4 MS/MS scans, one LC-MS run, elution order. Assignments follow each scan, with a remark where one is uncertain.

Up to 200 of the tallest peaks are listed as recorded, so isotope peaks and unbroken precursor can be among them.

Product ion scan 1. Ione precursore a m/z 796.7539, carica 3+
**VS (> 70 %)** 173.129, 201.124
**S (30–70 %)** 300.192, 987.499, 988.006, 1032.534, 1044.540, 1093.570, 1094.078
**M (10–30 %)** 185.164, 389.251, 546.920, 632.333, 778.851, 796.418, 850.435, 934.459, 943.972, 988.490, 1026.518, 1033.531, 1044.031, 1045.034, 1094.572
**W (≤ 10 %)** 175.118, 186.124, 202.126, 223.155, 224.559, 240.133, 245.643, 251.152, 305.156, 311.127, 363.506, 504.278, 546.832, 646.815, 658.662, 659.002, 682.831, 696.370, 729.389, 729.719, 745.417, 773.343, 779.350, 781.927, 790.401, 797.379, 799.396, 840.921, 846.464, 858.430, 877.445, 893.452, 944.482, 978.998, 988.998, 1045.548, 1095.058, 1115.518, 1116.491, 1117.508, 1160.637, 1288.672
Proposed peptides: {"TVVISTSHSSVQKGETLQDTLR picked at isotope +2": "99%"}
Intensity explained: 69% | Precursor neutral mass: 2387.240 Da (M+2 peak)
Annotation:
y1: 175.118
y3: 389.251
y4: 504.278
y5: 632.333
y6: 745.417
y7: 846.464
y9: 1032.534
y10: 1160.637
y11: 1288.672
y16^2+: 893.452
y17^2+: 943.972
y18^2+: 987.499
y19^2+: 1044.031
y20^2+: 1093.570
b2: 201.124
b3: 300.192
y3-H2O^2+: 186.124
y13-NH3^2+: 729.389
y15-H2O^2+: 840.921
y18-NH3^2+: 978.998
a2: 173.129
precursor-NH3^3+: 790.401
b2 isotope: 202.126
y17^2+ isotope: 944.482
y18^2+ isotope: 988.006
y9 isotope: 1033.531
y19^2+ isotope: 1044.540
y19^2+ 2nd isotope: 1045.034
y20^2+ isotope: 1094.078
y20^2+ 2nd isotope: 1094.572

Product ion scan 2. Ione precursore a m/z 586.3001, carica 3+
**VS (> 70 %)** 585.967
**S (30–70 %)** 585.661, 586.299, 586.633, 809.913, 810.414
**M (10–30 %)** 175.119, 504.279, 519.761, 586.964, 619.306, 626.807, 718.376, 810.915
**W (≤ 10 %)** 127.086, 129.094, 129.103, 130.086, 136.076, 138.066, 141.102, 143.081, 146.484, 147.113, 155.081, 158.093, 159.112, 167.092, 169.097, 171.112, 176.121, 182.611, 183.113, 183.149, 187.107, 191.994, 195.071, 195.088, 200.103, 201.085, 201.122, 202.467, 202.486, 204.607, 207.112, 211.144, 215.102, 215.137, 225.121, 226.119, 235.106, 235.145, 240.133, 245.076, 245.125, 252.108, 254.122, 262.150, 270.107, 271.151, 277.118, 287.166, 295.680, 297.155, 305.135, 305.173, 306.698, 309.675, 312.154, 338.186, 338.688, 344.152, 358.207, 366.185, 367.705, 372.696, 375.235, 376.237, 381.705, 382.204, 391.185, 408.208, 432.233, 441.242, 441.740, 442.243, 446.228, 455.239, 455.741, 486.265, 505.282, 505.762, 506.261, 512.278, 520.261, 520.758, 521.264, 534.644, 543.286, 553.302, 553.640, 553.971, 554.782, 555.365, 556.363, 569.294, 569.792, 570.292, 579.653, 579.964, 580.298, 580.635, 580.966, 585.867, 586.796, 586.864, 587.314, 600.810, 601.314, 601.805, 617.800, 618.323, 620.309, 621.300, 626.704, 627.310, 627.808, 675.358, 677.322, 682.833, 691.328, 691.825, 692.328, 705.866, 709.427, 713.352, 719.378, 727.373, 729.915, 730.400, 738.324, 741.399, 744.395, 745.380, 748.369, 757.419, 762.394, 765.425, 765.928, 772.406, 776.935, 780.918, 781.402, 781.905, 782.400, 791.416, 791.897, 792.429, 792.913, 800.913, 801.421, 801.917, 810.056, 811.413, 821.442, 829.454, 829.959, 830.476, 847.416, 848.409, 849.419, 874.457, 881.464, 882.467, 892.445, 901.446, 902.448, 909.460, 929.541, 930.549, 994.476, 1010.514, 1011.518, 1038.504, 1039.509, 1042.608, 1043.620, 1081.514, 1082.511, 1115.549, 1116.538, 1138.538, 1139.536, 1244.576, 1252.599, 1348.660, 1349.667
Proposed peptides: {"HGGRPIGSFEVDELSR picked at isotope +1": "99%"}
Intensity explained: 78% | Protein's organism: Verticillium dahliae | Precursor neutral mass: 1755.878 Da (M+1 peak)
Annotation:
y1: 175.119
y2: 262.150
y3: 375.235
y4: 504.279
y5: 619.306
y6: 718.376
y7: 847.416
y8: 994.476
y9: 1081.514
y10: 1138.538
y12: 1348.660
y14^2+: 781.402
y15^2+: 809.913
b2: 195.088
b3: 252.108
b4: 408.208
b4^2+: 204.607
b6^2+: 309.675
b7: 675.358
b7^2+: 338.186
b8: 762.394
b8^2+: 381.705
b9: 909.460
b9^2+: 455.239
b10: 1038.504
b10^2+: 519.761
b11^2+: 569.294
b12: 1252.599
b12^2+: 626.807
b13^2+: 691.328
y1-NH3: 158.093
y2-NH3: 245.125
y3-NH3: 358.207
y4-H2O: 486.265
y14-H2O^2+: 772.406
y15-H2O^2+: 800.913
b4-NH3: 391.185
b8-H2O: 744.395
b8-NH3: 745.380
b8-H2O^2+: 372.696
b9-NH3: 892.445
b9-H2O^2+: 446.228
b12-H2O^2+: 617.800
a2: 167.092
a10: 1010.514
precursor-H2O^3+: 579.964
precursor^3+: 585.967
int IG: 171.112
int LS-H2O: 183.113
int PI-CO: 183.149
int VD-CO: 187.107
int LS: 201.122
int SF-CO: 207.112
int PI: 211.144
int VD: 215.102
int SF: 235.106
int DE: 245.076
int GGR: 271.151
int FE: 277.118
y1 isotope: 176.121
b7^2+ isotope: 338.688
y3 isotope: 376.237
b8^2+ isotope: 382.204
b9^2+ isotope: 455.741
y4 isotope: 505.282
b10^2+ isotope: 520.261
b10^2+ 2nd isotope: 520.758
b10^2+ 3rd isotope: 521.264
b11^2+ isotope: 569.792
b11^2+ 2nd isotope: 570.292
precursor-H2O^3+ isotope: 580.298
precursor-H2O^3+ 2nd isotope: 580.635
precursor-H2O^3+ 3rd isotope: 580.966
precursor^3+ isotope: 586.299
precursor^3+ 2nd isotope: 586.633
precursor^3+ 3rd isotope: 586.964
y5 isotope: 620.309
b12^2+ isotope: 627.310
b12^2+ 2nd isotope: 627.808
b13^2+ isotope: 691.825
b13^2+ 2nd isotope: 692.328
y6 isotope: 719.378
y14^2+ isotope: 781.905
y15-H2O^2+ isotope: 801.421
y15-H2O^2+ 2nd isotope: 801.917
y15^2+ isotope: 810.414
y15^2+ 2nd isotope: 810.915
y15^2+ 3rd isotope: 811.413
a10 isotope: 1011.518
b10 isotope: 1039.509
y9 isotope: 1082.511
y10 isotope: 1139.536
y12 isotope: 1349.667

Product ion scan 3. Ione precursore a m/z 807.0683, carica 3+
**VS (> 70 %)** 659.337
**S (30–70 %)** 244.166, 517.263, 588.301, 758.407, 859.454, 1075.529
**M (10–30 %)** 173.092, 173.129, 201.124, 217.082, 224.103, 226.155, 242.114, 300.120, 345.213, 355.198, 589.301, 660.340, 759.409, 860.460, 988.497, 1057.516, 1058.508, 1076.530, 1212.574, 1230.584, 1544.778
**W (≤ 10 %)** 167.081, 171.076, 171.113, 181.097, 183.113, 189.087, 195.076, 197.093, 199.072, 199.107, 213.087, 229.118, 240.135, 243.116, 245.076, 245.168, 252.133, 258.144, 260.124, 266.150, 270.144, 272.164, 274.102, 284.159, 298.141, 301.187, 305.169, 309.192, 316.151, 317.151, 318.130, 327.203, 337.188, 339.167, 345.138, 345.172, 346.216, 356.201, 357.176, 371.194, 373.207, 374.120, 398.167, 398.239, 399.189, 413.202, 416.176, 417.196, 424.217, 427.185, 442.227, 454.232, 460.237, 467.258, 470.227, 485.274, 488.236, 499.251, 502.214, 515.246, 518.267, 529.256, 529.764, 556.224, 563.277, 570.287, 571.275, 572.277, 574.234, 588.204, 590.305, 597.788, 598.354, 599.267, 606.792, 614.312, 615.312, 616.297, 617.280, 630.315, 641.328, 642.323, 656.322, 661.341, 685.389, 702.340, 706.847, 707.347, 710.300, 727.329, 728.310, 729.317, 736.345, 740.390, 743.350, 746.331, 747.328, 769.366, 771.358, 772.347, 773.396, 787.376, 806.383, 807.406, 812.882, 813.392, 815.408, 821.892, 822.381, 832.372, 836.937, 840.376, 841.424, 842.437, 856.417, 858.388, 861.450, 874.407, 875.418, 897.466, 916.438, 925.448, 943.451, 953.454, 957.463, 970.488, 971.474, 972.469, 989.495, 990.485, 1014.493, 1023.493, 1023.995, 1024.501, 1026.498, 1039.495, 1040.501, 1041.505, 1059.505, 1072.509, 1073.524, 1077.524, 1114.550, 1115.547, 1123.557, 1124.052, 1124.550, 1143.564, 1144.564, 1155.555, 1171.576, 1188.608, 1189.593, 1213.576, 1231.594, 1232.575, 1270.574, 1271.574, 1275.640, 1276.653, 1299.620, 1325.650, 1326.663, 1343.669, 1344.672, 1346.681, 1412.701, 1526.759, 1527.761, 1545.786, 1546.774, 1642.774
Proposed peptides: {"ATSIDEEKPTASISETVAAGDTPK picked at isotope +1": "99%"}
Intensity explained: 84% | Protein's organism: Verticillium dahliae | Precursor neutral mass: 2418.183 Da (M+1 peak)
Annotation:
y2: 244.166
y3: 345.213
y4: 460.237
y5: 517.263
y6: 588.301
y7: 659.337
y8: 758.407
y9: 859.454
y10: 988.497
y11: 1075.529
y12: 1188.608
y13: 1275.640
y14: 1346.681
y16: 1544.778
y17^2+: 836.937
y20^2+: 1023.493
y22^2+: 1123.557
b2: 173.092
b3: 260.124
b4: 373.207
b5: 488.236
b6: 617.280
b7: 746.331
b8: 874.407
b9: 971.474
b10: 1072.509
b11: 1143.564
b12: 1230.584
b13: 1343.669
y2-H2O: 226.155
y3-H2O: 327.203
y4-H2O: 442.227
y5-H2O: 499.251
y6-H2O: 570.287
y6-NH3: 571.275
y7-H2O: 641.328
y8-H2O: 740.390
y8-NH3^2+: 371.194
y9-NH3: 842.437
y10-H2O: 970.488
y11-H2O: 1057.516
y11-NH3: 1058.508
y11-H2O^2+: 529.256
y12-NH3: 1171.576
y16-H2O: 1526.759
y19-NH3^2+: 957.463
y20-H2O^2+: 1014.493
y22-H2O^2+: 1114.550
b3-H2O: 242.114
b4-H2O: 355.198
b5-H2O: 470.227
b6-H2O: 599.267
b7-H2O: 728.310
b8-H2O: 856.417
b9-H2O: 953.454
b11-H2O^2+: 563.277
b12-H2O: 1212.574
b12-H2O^2+: 606.792
b13-H2O: 1325.650
b14-H2O: 1412.701
b14-H2O^2+: 706.847
b14-NH3^2+: 707.347
b16-H2O: 1642.774
b16-H2O^2+: 821.892
b16-NH3^2+: 822.381
int TS-H2O: 171.076
int VA: 171.113
int SI-CO: 173.129
int PT-H2O: 181.097
int SI-H2O: 183.113
int TS: 189.087
int SE-H2O: 199.072
int PT: 199.107
int SI: 201.124
int SE: 217.082
int ID: 229.118
int EK-H2O: 240.135
int DE: 245.076
int PTA-H2O: 252.133
int EK: 258.144
int PTA: 270.144
int GDT: 274.102
int SID-H2O: 298.141
int SET-H2O: 300.120
int SID: 316.151
int SET: 318.130
int AGDT: 345.138
int PTAS: 357.176
int DEE: 374.120
int KPTA: 398.239
int TSID: 417.196
int DEEK: 502.214
b3-H2O isotope: 243.116
y2 isotope: 245.168
y3 isotope: 346.216
b4-H2O isotope: 356.201
y5 isotope: 518.267
y6-NH3 isotope: 572.277
y6 isotope: 589.301
y6 2nd isotope: 590.305
y7 isotope: 660.340
y7 2nd isotope: 661.341
b7-H2O isotope: 729.317
b7 isotope: 747.328
y8 isotope: 759.409
y9 isotope: 860.460
b8 isotope: 875.418
b9 isotope: 972.469
y10 isotope: 989.495
y20^2+ isotope: 1023.995
y20^2+ 2nd isotope: 1024.501
y11-NH3 isotope: 1059.505
y11 isotope: 1076.530
y11 2nd isotope: 1077.524
y22^2+ isotope: 1124.052
y22^2+ 2nd isotope: 1124.550
b11 isotope: 1144.564
b12-H2O isotope: 1213.576
b12 isotope: 1231.594
y13 isotope: 1276.653
b13-H2O isotope: 1326.663
b13 isotope: 1344.672
y16-H2O isotope: 1527.761
y16 isotope: 1545.786

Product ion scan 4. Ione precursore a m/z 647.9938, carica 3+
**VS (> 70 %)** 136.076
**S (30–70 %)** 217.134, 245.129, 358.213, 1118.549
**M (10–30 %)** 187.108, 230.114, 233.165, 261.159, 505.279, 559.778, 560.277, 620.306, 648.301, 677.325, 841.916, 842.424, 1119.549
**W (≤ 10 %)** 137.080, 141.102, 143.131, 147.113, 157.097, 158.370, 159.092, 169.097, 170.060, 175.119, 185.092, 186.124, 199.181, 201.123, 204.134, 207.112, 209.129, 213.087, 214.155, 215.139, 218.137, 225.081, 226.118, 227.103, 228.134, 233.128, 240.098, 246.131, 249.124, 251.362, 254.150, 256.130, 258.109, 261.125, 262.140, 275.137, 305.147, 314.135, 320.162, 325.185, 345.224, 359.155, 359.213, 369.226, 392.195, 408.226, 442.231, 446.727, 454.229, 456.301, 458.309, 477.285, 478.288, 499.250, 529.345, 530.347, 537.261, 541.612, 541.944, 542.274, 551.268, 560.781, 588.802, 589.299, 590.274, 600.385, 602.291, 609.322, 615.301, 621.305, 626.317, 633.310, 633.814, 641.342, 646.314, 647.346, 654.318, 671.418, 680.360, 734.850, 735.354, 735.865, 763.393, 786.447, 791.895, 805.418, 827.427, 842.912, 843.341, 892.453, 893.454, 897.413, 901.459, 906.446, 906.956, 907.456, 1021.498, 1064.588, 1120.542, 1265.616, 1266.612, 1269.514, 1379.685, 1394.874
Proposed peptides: {"GVYPFLFPESK(+57.02)PDFNK": "70%"}
Precursor neutral mass: 1940.960 Da
Annotation:
y1: 147.113
y2: 261.159
y3: 408.226
y5: 620.306
y6: 805.418
y7: 892.453
y7^2+: 446.727
y8: 1021.498
y9: 1118.549
y9^2+: 559.778
y10: 1265.616
y10^2+: 633.310
y12^2+: 763.393
y13^3+: 541.612
b2: 157.097
b3: 320.162
y5-H2O: 602.291
y9-NH3^2+: 551.268
int PES: 314.135
int PFL: 358.213
int PESK(+57.02): 499.250
int PFLF: 505.279
Imm-Y: 136.076
Imm-Y isotope: 137.080
int PFL isotope: 359.213
y13^3+ isotope: 541.944
y13^3+ 2nd isotope: 542.274
y9^2+ isotope: 560.277
y9^2+ 2nd isotope: 560.781
y5 isotope: 621.305
y10^2+ isotope: 633.814
y7 isotope: 893.454
y9 isotope: 1119.549
y10 isotope: 1266.612

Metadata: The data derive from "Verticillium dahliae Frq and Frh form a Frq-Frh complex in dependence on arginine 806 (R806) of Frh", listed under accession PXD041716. The sample originates from Verticillium dahliae JR2. The sample: strain: JR2; material: mycelium; medium: simulated xylem medium (liquid); time: 2 days. The digesting enzyme was trypsin. Spectra were recorded on Q Exactive HF using HCD fragmentation.